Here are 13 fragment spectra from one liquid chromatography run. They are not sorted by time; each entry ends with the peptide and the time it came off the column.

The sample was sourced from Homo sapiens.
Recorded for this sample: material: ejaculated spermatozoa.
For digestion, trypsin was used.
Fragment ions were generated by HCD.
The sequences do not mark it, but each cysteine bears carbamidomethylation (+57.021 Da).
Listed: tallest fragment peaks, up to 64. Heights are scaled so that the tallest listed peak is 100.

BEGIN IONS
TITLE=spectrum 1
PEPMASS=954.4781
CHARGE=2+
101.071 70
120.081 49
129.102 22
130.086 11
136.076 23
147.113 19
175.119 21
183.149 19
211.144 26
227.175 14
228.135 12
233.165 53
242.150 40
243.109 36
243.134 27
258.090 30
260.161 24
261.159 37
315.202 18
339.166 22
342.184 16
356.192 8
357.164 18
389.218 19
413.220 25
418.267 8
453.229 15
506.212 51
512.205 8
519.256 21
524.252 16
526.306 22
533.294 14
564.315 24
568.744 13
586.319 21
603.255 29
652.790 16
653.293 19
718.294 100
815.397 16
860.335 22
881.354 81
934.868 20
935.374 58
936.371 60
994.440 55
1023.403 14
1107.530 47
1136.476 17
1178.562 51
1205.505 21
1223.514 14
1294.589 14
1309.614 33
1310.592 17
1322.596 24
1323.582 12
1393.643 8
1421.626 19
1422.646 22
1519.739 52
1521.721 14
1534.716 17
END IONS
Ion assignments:
175.119 y1
506.212 y5
718.294 y7
881.354 y8
994.440 y9
1107.530 y10
1178.562 y11
1519.739 y14
261.159 b2
389.218 b3
815.397 y15-H2O++
233.165 a2
342.184 internal-PLM
413.220 internal-PLMA
526.306 internal-PLMAL
101.071 immonium Q
120.081 immonium F
136.076 immonium Y
Best hit: FLQPLMALLYPDCGGGR
Confidence: 99%
Competing matches: none found
Recorded at 254.3 min

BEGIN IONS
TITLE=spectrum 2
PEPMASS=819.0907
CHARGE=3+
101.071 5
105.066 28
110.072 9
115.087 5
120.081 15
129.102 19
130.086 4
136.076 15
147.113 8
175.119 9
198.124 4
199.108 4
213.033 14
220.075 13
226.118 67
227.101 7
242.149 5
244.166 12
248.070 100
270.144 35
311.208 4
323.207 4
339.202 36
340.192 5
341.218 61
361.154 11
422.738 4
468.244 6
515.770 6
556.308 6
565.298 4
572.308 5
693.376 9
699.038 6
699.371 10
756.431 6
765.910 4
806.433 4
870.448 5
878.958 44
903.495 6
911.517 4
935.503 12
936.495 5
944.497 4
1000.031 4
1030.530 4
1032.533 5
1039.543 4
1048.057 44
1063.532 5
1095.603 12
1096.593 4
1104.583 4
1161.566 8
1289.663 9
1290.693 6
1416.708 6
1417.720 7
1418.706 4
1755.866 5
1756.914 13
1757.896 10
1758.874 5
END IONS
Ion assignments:
147.113 y1
244.166 y2
341.218 y3
556.308 y5
756.431 y7
903.495 y8
1032.533 y9
1161.566 y10
1289.663 y11
1417.720 y12
765.910 y13++
1756.914 y15
878.958 y15++
935.503 y16++
1048.057 y18++
699.038 y18+++
248.070 b2
361.154 b3
129.102 y1-H2O
130.086 y1-NH3
323.207 y3-H2O
270.144 y5-NH3++
870.448 y15-NH3++
1039.543 y18-NH3++
1095.603 y19-H2O++
220.075 a2
198.124 internal-PQ-CO
199.108 internal-PE-CO
226.118 internal-PQ
227.101 internal-PE
242.149 internal-QI
339.202 internal-IPQ
468.244 internal-QIPE
565.298 internal-PQIPE
101.071 immonium Q
120.081 immonium F
699.371 y18+++ 13C
Best hit: SCIPQIPEIQKEEFSLSQPPK
Confidence: 99%
Competing matches: none found
Recorded at 193.9 min

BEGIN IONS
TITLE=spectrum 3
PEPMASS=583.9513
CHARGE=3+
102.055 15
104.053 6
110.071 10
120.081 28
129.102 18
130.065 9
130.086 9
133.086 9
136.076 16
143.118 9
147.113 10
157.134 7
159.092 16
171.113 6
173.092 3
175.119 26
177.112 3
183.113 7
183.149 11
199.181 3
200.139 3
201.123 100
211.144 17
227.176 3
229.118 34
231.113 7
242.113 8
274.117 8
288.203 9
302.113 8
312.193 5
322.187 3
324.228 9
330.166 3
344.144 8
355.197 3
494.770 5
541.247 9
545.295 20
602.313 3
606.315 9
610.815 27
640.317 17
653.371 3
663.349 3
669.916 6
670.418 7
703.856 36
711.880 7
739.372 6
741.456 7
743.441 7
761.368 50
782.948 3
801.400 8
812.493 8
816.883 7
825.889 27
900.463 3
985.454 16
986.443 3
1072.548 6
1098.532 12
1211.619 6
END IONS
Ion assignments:
175.119 y1
494.770 y8++
545.295 y9++
610.815 y10++
703.856 y11++
761.368 y12++
825.889 y13++
229.118 b2
344.144 b3
801.400 y6-NH3
900.463 y7-NH3
1072.548 y9-NH3
816.883 y13-H2O++
201.123 a2
143.118 internal-AV-CO
171.113 internal-AV
173.092 internal-TA
274.117 internal-DW-CO
302.113 internal-DW
102.055 immonium E
104.053 immonium M
159.092 immonium W
Best hit: VEDWMTAVLNEMRR
Confidence: 99%
Competing matches: none found
Recorded at 230.8 min

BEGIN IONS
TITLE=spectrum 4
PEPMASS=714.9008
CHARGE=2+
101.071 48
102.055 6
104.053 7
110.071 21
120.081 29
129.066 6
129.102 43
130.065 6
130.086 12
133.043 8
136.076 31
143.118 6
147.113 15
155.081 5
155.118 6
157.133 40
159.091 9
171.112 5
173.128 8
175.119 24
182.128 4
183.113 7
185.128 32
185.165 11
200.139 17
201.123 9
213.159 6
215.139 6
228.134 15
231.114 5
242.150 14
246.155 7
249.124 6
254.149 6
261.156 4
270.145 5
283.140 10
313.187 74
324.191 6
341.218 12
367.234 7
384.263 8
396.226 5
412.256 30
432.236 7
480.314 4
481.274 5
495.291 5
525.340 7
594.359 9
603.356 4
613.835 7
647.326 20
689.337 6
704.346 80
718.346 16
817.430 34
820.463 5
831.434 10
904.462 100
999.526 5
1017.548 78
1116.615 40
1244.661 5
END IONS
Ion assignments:
175.119 y1
246.155 y2
432.236 y3
647.326 y5
704.346 y6
817.430 y7
904.462 y8
1017.548 y9
1116.615 y10
185.128 b2
313.187 b3
412.256 b4
525.340 b5
613.835 y11-H2O++
594.359 b6-H2O
157.133 a2
384.263 a4
143.118 internal-IG-CO
171.112 internal-IG
173.128 internal-LS-CO
183.113 internal-LS-H2O
185.165 internal-VL-CO
200.139 internal-QV-CO
201.123 internal-LS
213.159 internal-VL
228.134 internal-QV
242.150 internal-LQ
341.218 internal-LQV
101.071 immonium Q
159.091 immonium W
Best hit: ALQVLSIGSQWAR
Confidence: 99%
Competing matches: none found
Recorded at 200.4 min

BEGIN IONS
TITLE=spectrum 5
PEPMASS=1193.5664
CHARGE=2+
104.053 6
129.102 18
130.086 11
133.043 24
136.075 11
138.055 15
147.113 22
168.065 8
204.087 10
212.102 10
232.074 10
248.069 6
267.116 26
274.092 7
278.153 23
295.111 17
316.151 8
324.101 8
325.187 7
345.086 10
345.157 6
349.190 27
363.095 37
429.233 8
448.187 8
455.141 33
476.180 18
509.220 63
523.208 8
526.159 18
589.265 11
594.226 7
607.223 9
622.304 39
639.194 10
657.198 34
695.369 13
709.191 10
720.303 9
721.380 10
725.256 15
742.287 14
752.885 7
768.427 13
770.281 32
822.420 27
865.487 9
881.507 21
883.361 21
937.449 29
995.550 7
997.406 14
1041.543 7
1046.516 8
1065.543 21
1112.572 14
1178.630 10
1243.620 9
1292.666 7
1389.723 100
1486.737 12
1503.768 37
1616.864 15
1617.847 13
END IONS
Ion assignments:
147.113 y1
278.153 y2
349.190 y3
509.220 y4
622.304 y5
721.380 y6
822.420 y7
937.449 y8
1065.543 y9
1178.630 y10
1292.666 y11
1389.723 y12
695.369 y12++
1503.768 y13
1616.864 y14
1046.516 y18++
295.111 b2
455.141 b3
657.198 b5
770.281 b6
883.361 b7
997.406 b8
129.102 y1-H2O
130.086 y1-NH3
1486.737 y13-NH3
639.194 b5-H2O
267.116 a2
742.287 a6
212.102 internal-NP
232.074 internal-CA
248.069 internal-CS
316.151 internal-SDL
324.101 internal-YC
325.187 internal-LNP
345.086 internal-CSD-H2O
345.157 internal-ICA
363.095 internal-CSD
429.233 internal-SDLL
476.180 internal-CSDL
526.159 internal-YCSD
104.053 immonium M
133.043 immonium C(cam)
136.075 immonium Y
Best hit: MYCSDLLNPNLKDTVICAMK
Confidence: 99%
Competing matches: none found
Recorded at 202.6 min

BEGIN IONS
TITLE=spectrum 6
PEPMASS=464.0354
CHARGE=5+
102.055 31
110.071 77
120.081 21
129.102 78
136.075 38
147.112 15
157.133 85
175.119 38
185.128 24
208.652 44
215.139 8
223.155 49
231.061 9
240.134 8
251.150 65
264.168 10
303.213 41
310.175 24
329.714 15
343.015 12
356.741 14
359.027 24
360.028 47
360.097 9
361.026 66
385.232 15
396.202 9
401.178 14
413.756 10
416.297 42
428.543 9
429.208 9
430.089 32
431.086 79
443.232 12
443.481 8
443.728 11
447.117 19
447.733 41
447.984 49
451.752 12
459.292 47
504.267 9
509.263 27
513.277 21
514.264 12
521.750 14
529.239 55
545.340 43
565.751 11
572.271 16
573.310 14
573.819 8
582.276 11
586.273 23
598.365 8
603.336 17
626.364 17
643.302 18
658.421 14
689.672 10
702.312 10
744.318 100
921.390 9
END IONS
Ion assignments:
175.119 y1
303.213 y2
416.297 y3
208.652 y3++
545.340 y4
658.421 y5
329.714 y5++
451.752 y7++
509.263 y8++
573.310 y9++
251.150 b2
529.239 b4
521.750 b8++
586.273 b9++
264.168 y4-H2O++
385.232 y6-H2O++
443.232 y7-NH3++
396.202 b3-H2O
223.155 a2
401.178 internal-DER
514.264 internal-ERDL
102.055 immonium E
110.071 immonium H
136.075 immonium Y
Best hit: HLYDERDLEKDDELELKR
Confidence: 99%
Competing matches: none found
Recorded at 116.6 min

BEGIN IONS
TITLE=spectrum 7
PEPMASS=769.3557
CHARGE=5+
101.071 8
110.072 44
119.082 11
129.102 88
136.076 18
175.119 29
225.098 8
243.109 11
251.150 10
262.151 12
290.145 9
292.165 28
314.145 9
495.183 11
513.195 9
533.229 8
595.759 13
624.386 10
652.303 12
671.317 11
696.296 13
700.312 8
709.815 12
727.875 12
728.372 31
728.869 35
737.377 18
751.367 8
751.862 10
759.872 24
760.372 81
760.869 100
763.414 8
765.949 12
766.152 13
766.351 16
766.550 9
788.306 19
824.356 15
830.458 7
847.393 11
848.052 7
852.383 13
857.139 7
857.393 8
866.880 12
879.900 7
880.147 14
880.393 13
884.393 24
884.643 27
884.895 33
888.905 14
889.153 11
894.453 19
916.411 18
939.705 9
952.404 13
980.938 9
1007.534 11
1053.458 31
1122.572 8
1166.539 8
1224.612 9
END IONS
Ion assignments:
175.119 y1
290.145 y2
533.229 y4
696.296 y5
824.356 y6
952.404 y7
1053.458 y8
1166.539 y9
709.815 y11++
866.880 y14++
916.411 y15++
980.938 y16++
292.165 b2
852.383 b7
595.759 b10++
652.303 b11++
671.317 b17+++
847.393 b22+++
765.949 precursor-NH3^5
101.071 immonium Q
110.072 immonium H
136.076 immonium Y
766.152 precursor-NH3^5 13C
766.351 precursor-NH3^5 13C2
766.550 precursor-NH3^5 13C3
Best hit: YKQESSESHNIVITEHEVAQDDHLTQQYNEDR
Confidence: 99%
Competing matches: none found
Recorded at 122.2 min

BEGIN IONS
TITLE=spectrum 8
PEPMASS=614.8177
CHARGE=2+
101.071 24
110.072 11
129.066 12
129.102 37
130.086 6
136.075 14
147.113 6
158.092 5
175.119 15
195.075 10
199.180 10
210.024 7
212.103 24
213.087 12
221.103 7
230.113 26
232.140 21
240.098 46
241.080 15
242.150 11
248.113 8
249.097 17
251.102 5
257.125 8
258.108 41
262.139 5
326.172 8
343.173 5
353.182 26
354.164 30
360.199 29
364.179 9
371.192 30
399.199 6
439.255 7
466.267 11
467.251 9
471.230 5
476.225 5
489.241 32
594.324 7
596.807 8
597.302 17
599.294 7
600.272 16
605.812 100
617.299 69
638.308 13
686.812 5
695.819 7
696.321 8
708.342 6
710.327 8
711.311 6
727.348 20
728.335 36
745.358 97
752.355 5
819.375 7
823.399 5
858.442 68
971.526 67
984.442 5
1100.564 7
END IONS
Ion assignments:
175.119 y1
232.140 y2
360.199 y3
489.241 y4
617.299 y5
745.358 y6
858.442 y7
971.526 y8
1100.564 y9
258.108 b2
371.192 b3
158.092 y1-NH3
343.173 y3-NH3
471.230 y4-H2O
599.294 y5-H2O
600.272 y5-NH3
727.348 y6-H2O
728.335 y6-NH3
364.179 y6-H2O++
240.098 b2-H2O
241.080 b2-NH3
353.182 b3-H2O
354.164 b3-NH3
466.267 b4-H2O
467.251 b4-NH3
594.324 b5-H2O
101.071 a1
230.113 a2
605.812 precursor-H2O++
242.150 internal-LQ
257.125 internal-QQ
Best hit: QELLQQEQGR
Confidence: 99%
Competing matches: none found
Recorded at 63.9 min

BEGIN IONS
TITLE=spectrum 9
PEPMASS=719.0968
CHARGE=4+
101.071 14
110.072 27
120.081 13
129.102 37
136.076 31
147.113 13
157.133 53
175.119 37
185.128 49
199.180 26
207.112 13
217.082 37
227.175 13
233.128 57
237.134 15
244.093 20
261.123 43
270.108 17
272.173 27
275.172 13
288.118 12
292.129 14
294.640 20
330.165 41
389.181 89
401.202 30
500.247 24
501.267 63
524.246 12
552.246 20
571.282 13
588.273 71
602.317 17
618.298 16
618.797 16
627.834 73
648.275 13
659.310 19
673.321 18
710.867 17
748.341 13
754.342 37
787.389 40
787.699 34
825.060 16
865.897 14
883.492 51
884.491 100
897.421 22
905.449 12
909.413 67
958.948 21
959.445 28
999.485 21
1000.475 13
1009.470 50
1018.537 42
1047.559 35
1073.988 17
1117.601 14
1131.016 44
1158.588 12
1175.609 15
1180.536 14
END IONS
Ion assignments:
175.119 y1
588.273 y6
294.640 y6++
659.310 y7
999.485 y10
500.247 y10++
571.282 y12++
865.897 y17++
909.413 y18++
958.948 y19++
1009.470 y20++
673.321 y20+++
1073.988 y21++
1131.016 y22++
754.342 y22+++
1180.536 y23++
825.060 y24+++
185.128 b2
401.202 b4
1000.475 y20-H2O++
157.133 a2
270.108 internal-ASE-H2O
288.118 internal-ASE
330.165 internal-SEL
959.445 y19++ 13C
Best hit: IASELVNETVSACSRN[Deamidated]AAPDKAPGSGDR
Confidence: 99%
Competing matches: none found
Recorded at 121.3 min

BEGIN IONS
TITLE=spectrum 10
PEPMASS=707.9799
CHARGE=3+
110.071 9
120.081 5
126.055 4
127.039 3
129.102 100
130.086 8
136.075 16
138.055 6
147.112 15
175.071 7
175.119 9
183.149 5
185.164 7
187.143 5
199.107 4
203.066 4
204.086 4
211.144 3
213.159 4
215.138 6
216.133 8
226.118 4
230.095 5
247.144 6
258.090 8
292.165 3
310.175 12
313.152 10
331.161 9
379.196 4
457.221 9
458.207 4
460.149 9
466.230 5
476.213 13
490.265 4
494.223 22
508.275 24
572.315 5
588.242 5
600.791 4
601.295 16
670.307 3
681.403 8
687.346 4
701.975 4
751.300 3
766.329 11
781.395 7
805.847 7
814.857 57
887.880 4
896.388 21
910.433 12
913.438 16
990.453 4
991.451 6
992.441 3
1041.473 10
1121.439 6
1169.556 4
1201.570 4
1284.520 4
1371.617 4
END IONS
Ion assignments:
147.112 y1
310.175 y2
508.275 y4
781.395 y6
910.433 y7
1041.473 y8
1169.556 y9
1371.617 y11
766.329 y12++
814.857 y13++
896.388 y14++
203.066 b2
331.161 b3
494.223 b4
751.300 b6
129.102 y1-H2O
130.086 y1-NH3
292.165 y2-H2O
490.265 y4-H2O
805.847 y13-H2O++
887.880 y14-NH3++
313.152 b3-H2O
476.213 b4-H2O
175.071 a2
466.230 a4
701.975 precursor-H2O+++
183.149 internal-LP-CO
199.107 internal-PT
211.144 internal-LP
216.133 internal-SK
230.095 internal-PC-CO
258.090 internal-PC
379.196 internal-SKY
460.149 internal-PCSD
588.242 internal-PCSDK
136.075 immonium Y
Best hit: DSKYPCSDKMECLPTYK
Confidence: 99%
Competing matches: none found
Recorded at 111.8 min

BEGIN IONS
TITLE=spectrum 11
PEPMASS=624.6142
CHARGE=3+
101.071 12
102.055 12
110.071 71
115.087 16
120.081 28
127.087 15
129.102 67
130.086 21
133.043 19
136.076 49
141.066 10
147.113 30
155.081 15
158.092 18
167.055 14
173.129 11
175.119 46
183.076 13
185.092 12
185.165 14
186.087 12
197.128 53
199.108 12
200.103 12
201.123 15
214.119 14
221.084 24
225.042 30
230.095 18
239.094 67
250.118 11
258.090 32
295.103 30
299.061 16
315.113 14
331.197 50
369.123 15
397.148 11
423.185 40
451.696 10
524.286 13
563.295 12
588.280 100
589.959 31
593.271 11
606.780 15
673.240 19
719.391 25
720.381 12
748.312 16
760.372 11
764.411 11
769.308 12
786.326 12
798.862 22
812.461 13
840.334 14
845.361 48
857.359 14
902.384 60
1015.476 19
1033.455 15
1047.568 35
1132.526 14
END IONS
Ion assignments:
147.113 y1
331.197 y3
588.280 y5
748.312 y6
845.361 y7
423.185 y7++
902.384 y8
451.696 y8++
1015.476 y9
186.087 b2
673.240 b6
786.326 b7
857.359 b8
129.102 y1-H2O
130.086 y1-NH3
840.334 b8-NH3
158.092 a2
315.113 internal-GPC
102.055 immonium E
133.043 immonium C(cam)
Best hit: NAENEDLALGPCPCPSK
Confidence: 99%
Competing matches: none found
Recorded at 115.8 min

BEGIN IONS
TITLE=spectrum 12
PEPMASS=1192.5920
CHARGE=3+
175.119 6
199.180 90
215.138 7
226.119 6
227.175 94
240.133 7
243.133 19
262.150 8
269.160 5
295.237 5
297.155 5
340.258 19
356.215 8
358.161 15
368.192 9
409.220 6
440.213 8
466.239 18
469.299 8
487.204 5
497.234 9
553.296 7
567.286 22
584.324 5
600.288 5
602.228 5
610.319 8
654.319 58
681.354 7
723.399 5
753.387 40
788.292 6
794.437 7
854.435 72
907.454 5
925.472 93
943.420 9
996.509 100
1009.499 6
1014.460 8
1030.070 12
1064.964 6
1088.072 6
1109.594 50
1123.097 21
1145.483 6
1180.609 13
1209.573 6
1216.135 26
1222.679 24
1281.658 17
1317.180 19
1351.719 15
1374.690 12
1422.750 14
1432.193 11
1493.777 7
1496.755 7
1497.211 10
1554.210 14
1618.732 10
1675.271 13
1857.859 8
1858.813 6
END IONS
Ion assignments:
175.119 y1
262.150 y2
409.220 y3
466.239 y4
567.286 y5
654.319 y6
753.387 y7
854.435 y8
925.472 y9
996.509 y10
1109.594 y11
1222.679 y12
1351.719 y13
1422.750 y14
1493.777 y15
1030.070 y21++
1123.097 y23++
1180.609 y24++
1216.135 y25++
1281.658 y26++
1317.180 y27++
1374.690 y28++
1432.193 y29++
1554.210 y31++
1618.732 y32++
1675.271 y33++
227.175 b2
340.258 b3
469.299 b4
584.324 b5
943.420 b8
1014.460 b9
1145.483 b10
1857.859 b17
368.192 y7-H2O++
907.454 y9-H2O
199.180 a2
215.138 internal-LE-CO
226.119 internal-AGP
240.133 internal-PAA
243.133 internal-LE
297.155 internal-AGPA
356.215 internal-ILE
358.161 internal-LED
440.213 internal-PAAAE
487.204 internal-LEDE
553.296 internal-PAAAEL
Best hit: IILEDEN[Deamidated]DAMADADRLAGPAAAELLAATVSTGFSR
Confidence: 99%
Competing matches: none found
Recorded at 267.3 min

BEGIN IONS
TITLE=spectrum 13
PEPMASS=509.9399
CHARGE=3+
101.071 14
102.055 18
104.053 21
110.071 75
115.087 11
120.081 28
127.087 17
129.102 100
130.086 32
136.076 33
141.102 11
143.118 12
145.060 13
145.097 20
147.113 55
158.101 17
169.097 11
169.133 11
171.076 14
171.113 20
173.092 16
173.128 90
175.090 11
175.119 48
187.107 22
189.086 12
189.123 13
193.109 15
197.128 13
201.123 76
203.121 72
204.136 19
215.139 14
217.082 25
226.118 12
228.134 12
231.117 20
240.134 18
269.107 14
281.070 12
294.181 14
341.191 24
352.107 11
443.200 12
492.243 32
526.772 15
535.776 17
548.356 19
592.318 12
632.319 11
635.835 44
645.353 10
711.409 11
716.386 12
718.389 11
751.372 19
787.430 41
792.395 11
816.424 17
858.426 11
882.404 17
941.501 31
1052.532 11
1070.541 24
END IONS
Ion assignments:
147.113 y1
204.136 y2
341.191 y3
711.409 y6
941.501 y8
1070.541 y9
535.776 y9++
592.318 y10++
635.835 y11++
145.060 b2
129.102 y1-H2O
130.086 y1-NH3
187.107 y2-NH3
1052.532 y9-H2O
526.772 y9-H2O++
240.134 b3-H2O
102.055 immonium E
110.071 immonium H
Best hit: GSISIQ[Deamidated]TEEKIHGK
Confidence: 99%
Competing matches: none found
Recorded at 75.9 min